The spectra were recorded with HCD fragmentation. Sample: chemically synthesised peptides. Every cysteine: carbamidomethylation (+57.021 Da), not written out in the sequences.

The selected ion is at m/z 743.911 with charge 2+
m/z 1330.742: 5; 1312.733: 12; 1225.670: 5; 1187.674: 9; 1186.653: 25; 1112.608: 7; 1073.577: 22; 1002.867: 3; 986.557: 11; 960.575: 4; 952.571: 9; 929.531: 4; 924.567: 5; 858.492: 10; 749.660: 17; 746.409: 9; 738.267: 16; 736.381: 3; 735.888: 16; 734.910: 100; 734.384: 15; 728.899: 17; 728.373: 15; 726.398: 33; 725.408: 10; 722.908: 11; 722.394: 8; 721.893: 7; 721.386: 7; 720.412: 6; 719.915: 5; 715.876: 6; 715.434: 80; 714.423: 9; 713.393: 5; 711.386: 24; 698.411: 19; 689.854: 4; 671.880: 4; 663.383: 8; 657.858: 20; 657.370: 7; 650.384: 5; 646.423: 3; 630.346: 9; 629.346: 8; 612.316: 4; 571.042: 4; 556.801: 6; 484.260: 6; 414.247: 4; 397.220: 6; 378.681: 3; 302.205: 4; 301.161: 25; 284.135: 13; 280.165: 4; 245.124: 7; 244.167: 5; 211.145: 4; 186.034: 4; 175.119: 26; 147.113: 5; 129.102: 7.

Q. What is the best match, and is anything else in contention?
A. GSRLSGALPLCLSR (confidence 99%)

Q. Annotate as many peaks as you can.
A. 734.91 -> parent-H2O²⁺, 175.12 -> y(1), 1186.65 -> y(11), 301.16 -> b(3), 1073.58 -> y(10), 728.37 -> y(6)-NH3, 284.14 -> b(3)-NH3, 986.56 -> y(9), 725.41 -> b(8)-NH3, 858.49 -> y(7), 630.35 -> y(5)-H2O, 952.57 -> b(10), 629.35 -> b(7), 663.38 -> y(12)-NH3²⁺, 245.12 -> y(2)-NH3, 1112.61 -> b(11), 484.26 -> b(5)-NH3, 556.80 -> b(11)²⁺, 397.22 -> b(4)-NH3, 1225.67 -> b(12), 924.57 -> a(10), 612.32 -> b(7)-NH3, 671.88 -> y(12)²⁺, 929.53 -> y(8), 414.25 -> b(4), 211.15 -> int LP